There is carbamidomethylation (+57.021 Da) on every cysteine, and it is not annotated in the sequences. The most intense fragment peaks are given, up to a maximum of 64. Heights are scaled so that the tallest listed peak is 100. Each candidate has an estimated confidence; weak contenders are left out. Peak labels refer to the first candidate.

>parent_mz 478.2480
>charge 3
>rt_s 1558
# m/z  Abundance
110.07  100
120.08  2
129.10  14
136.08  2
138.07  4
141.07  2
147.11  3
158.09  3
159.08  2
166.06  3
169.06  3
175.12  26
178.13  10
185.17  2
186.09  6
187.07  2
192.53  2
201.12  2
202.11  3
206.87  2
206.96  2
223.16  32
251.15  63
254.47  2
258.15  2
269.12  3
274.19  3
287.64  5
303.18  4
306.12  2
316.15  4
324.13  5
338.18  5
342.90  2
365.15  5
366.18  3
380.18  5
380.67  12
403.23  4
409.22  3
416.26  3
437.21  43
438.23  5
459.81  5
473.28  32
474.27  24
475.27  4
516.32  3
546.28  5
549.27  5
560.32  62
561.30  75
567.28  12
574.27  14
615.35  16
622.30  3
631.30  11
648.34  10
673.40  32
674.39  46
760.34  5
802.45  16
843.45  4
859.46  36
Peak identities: 110.07 (immonium H), 158.09 (y1-NH3), 159.08 (int AD-CO), 175.12 (y1), 187.07 (int AD), 201.12 (int LS), 223.16 (a2), 251.15 (b2), 258.15 (int LSG), 287.64 (b5^2), 303.18 (y2), 316.15 (b6^2), 324.13 (int ADH), 380.67 (b7^2), 409.22 (a4), 416.26 (y3), 437.21 (b4), 473.28 (y4), 546.28 (a5), 560.32 (y5), 574.27 (b5), 631.30 (b6), 648.34 (y12^2), 673.40 (y6), 760.34 (b7), 802.45 (y7), 859.46 (y8)
Top candidate: HLADHGQ(+0.98)LSGIQR (near certain)
Modifications: deamidation on Q7; Molecular formula: C60H97N21O20; Share of listed intensity explained: 64%; Bond coverage: 11 of 12; Species: Homo sapiens; Residues whose order the peaks leave open: A3-D4

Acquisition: The material is from Homo sapiens. enzyme=trypsin. Fragmented using HCD.